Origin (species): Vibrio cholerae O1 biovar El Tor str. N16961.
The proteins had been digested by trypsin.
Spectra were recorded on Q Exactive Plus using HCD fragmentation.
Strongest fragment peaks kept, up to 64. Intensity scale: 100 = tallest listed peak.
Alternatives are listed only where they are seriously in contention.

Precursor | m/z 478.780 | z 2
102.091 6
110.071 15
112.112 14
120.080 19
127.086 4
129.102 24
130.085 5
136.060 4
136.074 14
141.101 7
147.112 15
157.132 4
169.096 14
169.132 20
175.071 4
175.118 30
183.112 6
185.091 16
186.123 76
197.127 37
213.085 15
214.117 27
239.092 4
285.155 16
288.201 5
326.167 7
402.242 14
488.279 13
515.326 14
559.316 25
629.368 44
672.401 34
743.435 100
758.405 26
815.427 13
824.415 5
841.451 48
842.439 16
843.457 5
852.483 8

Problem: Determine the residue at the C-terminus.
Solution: Arginine (R)

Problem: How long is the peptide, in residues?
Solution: Its length is 9 residues.

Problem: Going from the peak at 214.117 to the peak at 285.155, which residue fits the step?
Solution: With a residue mass of 71.037, alanine (A) matches the gap of 71.038.

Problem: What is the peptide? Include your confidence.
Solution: {"NVALALAER": 0.99}

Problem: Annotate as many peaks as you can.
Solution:
y1	175.12
a2	186.12
b2	214.12
b3	285.16
y4	488.28
y5	559.32
y6	672.40
y7	743.44

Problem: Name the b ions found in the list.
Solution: b2 and b3.